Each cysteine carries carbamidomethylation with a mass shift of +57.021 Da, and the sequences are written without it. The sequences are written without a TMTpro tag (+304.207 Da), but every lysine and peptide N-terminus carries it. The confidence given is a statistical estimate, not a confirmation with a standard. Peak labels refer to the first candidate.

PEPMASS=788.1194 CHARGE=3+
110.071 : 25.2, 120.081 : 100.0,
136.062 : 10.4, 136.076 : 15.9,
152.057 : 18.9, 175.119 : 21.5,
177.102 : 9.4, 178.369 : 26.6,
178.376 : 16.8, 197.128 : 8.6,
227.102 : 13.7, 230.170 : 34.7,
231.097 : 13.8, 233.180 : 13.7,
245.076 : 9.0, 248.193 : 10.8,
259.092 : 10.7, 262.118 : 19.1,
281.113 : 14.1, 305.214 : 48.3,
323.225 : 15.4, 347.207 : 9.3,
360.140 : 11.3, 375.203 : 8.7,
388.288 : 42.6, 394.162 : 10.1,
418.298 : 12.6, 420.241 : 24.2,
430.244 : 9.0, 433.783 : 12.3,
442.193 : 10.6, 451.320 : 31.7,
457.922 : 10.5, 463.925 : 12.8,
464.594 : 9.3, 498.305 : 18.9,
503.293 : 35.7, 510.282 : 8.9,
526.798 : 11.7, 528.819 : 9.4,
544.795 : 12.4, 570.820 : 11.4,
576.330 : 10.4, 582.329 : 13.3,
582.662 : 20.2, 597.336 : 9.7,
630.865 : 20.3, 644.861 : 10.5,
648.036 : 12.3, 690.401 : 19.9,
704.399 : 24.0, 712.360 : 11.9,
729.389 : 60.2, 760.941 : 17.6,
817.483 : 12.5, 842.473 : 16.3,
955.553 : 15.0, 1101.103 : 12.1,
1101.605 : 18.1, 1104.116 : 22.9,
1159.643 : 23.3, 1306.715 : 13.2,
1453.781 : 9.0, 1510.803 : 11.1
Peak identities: F immonium 120.081; y6 729.389; tag ion 305.214; y4 503.293; b1 420.241; b7++ 704.399; y10 1159.643; y1 175.119; b6++ 630.865; b8++ 760.941; y7 842.473; y8 955.553; y11 1306.715; b9++ 817.483; y6-NH3 712.360; y13 1510.803; internal PESQ 442.193; y11-H2O++ 644.861; b4++ 528.819; y12 1453.781
Best hit: DKGFFGFLLPESQIR
ID confidence: secure
Modified residues: only the fixed ones | Monoisotopic mass: 2361.3342 Da | Precursor error: +0.9 ppm | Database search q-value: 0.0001 | Species: Mus musculus | Precursor neutral mass: 2361.336 Da | Order not fixed by the main ion series: P10-E11, S12-I14

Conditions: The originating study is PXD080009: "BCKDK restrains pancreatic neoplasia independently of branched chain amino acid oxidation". The material is from Mus musculus. Sample conditions: material: pancreas tissue; extract: phosphopeptide enrichment (Fe-NTA). Protease for the digest: trypsin. The fragmentation method was HCD, and the measurements were made on Orbitrap Fusion Lumos.